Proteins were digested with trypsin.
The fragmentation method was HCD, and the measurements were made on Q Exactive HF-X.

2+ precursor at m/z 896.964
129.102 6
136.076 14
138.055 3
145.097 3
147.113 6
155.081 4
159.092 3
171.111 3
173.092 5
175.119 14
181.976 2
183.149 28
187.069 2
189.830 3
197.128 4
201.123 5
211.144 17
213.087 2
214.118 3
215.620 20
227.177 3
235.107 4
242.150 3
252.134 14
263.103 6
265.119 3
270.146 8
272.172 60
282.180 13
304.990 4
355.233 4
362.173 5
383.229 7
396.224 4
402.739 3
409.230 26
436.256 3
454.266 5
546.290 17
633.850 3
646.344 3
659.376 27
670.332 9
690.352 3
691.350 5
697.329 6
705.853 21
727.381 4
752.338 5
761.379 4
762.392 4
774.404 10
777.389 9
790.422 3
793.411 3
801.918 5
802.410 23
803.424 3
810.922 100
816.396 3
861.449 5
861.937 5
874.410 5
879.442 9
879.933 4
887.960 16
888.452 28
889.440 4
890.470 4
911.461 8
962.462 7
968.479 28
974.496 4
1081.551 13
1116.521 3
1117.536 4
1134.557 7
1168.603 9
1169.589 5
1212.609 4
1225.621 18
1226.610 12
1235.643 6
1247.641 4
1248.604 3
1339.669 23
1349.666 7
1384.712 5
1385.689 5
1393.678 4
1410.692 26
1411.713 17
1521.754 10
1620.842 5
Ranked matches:
1. ATPIANGSLGHDIHHPR (confident)
PTMs: none
Elemental formula: C77H121N27O23
Bond coverage: 16 of 16
Precursor neutral mass: 1791.913 Da
Specificity: one end was not made by the enzyme
Stretches of unproven order: none
Ion assignments:
y1 175.119
y2 272.172
y3 409.230
y4 546.290
y5 659.376
y6 774.404
y7 911.461
y8 968.479
y9 1081.551
y10 1168.603
y11 1225.621
y12 1339.669
y12^2 670.332
y13 1410.692
y13^2 705.853
y14^2 762.392
y15 1620.842
y15^2 810.922
y16^2 861.449
b2 173.092
b3 270.146
b4 383.229
b5 454.266
b12 1134.557
b13 1247.641
b14 1384.712
b15 1521.754
b15^2 761.379
y13-17 1393.678
y13-17^2 697.329
y15-18^2 801.918
y15-17^2 802.410
b2-18 155.081
b3-18 252.134
b5-18 436.256
b12-17 1117.536
a2 145.097
a3 242.150
a4 355.233
precursor-18^2 887.960
precursor-17^2 888.452
internal-PI-28 183.149
internal-SL 201.123
internal-PI 211.144
internal-PIA 282.180
internal-PIAN 396.224